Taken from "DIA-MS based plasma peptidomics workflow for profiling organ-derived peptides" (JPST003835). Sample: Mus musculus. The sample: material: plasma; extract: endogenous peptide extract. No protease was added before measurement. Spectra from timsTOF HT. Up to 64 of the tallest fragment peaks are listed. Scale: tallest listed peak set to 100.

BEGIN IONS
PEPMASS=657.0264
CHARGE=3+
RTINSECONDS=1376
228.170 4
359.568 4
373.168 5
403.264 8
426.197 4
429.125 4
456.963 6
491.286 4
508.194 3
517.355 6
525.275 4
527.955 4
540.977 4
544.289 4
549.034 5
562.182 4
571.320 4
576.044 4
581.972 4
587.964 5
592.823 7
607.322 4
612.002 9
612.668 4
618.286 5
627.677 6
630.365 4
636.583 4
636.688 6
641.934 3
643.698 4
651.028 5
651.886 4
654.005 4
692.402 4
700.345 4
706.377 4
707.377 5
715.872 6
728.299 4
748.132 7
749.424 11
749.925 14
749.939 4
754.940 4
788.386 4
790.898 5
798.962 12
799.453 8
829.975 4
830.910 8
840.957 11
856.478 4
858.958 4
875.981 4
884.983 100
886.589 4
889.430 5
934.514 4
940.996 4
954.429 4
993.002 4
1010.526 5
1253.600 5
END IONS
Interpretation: TVGDVNTDRPGLLDLKGKA
Estimated confidence: 0.90
Modified residues: none
Elemental formula: C84H145N25O29
Theoretical neutral mass: 1968.0640 Da
Intensity explained: 41%
Neutral mass: 1968.057 Da
Order taken from the database: T7-L15, K16-A19
Labelled peaks:
mz,ion
373.17,b4
403.26,y4
571.32,y16^3
651.03,precursor-18^3
692.40,y13^2
749.42,y14^2
749.93,y14^2 M+1
798.96,y15^2
856.48,y16^2
875.98,y17-18^2
884.98,y17^2
934.51,y18^2